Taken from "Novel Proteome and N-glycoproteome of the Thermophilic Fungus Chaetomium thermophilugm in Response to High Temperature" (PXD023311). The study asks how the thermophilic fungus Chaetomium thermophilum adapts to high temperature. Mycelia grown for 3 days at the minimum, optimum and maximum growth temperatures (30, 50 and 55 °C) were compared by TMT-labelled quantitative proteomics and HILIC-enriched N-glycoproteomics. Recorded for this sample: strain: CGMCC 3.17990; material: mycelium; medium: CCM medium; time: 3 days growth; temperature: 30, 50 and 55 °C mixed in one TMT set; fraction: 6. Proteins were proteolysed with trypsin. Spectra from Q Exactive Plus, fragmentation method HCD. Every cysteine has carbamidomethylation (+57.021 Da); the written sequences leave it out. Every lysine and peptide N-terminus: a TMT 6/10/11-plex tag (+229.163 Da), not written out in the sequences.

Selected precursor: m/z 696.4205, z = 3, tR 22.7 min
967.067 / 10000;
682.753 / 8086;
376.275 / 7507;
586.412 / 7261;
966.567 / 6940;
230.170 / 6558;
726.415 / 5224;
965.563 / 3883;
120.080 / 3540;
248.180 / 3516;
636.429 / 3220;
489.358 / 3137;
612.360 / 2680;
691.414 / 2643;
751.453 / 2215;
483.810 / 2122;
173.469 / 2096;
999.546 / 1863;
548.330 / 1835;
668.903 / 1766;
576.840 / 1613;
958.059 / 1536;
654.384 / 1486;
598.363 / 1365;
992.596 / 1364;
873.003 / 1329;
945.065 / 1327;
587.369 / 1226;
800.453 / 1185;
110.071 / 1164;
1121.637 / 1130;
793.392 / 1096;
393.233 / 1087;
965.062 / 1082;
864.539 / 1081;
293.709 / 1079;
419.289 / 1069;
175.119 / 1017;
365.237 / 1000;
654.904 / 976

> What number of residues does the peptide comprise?
It has 12 residues.

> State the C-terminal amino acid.
It is lysine (K).

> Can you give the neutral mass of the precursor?
M = (m/z − 1.00728) × 3 = 2086.240 Da.

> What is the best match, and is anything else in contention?
  IKHEEGALDFLK: confident

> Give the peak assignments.
y1 (376.275) | y2 (489.358) | y3 (636.429) | y4 (751.453) | y5 (864.539) | y7 (992.596) | y8 (1121.637) | y11++ (873.003) | b3++ (419.289) | b4++ (483.810) | b5++ (548.330) | b6++ (576.840) | b7++ (612.360) | b8++ (668.903) | b9++ (726.415) | H immonium (110.071) | F immonium (120.080) | cleaved tag (230.170)